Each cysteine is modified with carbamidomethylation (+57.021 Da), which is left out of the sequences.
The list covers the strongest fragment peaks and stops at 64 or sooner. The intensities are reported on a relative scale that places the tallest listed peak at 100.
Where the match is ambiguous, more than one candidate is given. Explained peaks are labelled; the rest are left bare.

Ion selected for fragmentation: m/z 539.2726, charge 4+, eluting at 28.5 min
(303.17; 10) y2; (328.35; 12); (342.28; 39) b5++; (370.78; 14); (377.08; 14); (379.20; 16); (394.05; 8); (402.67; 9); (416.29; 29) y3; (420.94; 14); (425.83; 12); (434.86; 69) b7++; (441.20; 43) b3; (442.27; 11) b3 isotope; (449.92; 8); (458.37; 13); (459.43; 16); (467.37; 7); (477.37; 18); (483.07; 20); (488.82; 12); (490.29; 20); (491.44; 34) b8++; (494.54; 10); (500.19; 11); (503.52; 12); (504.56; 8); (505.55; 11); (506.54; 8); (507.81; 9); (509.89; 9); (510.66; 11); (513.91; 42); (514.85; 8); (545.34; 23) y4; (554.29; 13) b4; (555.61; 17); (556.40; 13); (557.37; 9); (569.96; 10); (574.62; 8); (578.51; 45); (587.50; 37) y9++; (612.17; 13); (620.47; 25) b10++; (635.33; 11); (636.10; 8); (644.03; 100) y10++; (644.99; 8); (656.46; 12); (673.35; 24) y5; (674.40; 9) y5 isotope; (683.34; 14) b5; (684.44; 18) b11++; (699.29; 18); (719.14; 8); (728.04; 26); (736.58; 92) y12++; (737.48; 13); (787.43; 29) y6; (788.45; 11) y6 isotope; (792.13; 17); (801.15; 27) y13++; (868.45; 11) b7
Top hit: M(ox)RHLEGQLEEKNQELQR, very strong, 99%
Elemental formula: C88H148N30O31S
Monoisotopic mass: 2153.0647 Da
Explained intensity: 53%
Bond coverage: 11 of 16
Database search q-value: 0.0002
Stretches of unproven order: M1-H3, G6-Q7, Q16-R17

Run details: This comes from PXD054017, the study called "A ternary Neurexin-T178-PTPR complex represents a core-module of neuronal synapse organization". Species in the dataset: Mus musculus and Rattus norvegicus. Recorded for this sample: material: brain membrane fraction; treatment: affinity purification with anti-NRX1A; method: Orbitrap Elite, CID top10. enzyme=trypsin. Ions fragmented via CID. Fragments were measured at unit resolution, so match them within 0.5 m/z.